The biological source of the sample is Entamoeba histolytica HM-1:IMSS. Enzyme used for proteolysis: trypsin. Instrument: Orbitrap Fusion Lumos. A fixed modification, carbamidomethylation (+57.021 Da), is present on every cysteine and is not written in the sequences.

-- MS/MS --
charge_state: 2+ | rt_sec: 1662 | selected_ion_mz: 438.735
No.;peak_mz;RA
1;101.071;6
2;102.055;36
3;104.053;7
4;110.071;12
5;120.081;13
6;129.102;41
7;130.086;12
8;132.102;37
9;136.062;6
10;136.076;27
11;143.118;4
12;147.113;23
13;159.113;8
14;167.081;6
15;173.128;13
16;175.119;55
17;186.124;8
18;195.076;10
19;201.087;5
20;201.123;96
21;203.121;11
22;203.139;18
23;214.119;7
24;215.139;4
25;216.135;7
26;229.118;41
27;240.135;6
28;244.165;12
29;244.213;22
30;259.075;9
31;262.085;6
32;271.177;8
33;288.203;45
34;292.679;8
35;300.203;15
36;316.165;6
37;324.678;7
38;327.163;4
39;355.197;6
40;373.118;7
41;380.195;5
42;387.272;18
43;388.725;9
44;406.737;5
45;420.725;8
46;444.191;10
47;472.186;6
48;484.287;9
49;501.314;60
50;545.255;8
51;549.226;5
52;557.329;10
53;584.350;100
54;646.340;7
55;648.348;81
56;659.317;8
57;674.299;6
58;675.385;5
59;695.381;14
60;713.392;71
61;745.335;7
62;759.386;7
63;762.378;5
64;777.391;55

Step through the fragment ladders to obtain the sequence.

Precursor: m/z 438.735; charge: 2+; neutral mass: 875.455 Da.

Beginning at water plus a proton (19.018), read the y ions from the C-terminus:
y1 175.119: +156.101 = R
y2 288.203: +113.084 = L/I
y3 387.272: +99.069 = V
y4 501.314: +114.042 = N
y5 648.348: +147.034 = M(+15.99)
y6 777.391: +129.043 = E
Remaining mass between the last y ion and MH+: 99.07 = V

The spectrum matches VEM(+15.99)NVIR, whose calculated mass is 875.453 Da. Caveat: nothing in these steps tells L from I.

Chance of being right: 0.99
Fragment matches: y1 = 175.12, y2 = 288.20, y3 = 387.27, y4 = 501.31, y5 = 648.35, y5^2+ = 324.68, y6 = 777.39, b2 = 229.12, y2-17 = 271.18, y4-17 = 484.29, y5-64 = 584.35, y5-64^2+ = 292.68, y5-17^2+ = 316.17, y6-64 = 713.39, y6-18 = 759.39, y6-18^2+ = 380.20, b4-18 = 472.19, a2 = 201.12, prec-64^2+ = 406.74, NV-28 internal = 186.12, NV internal = 214.12, M(+15.99)N internal = 262.09, Imm-E = 102.06, Imm-M = 104.05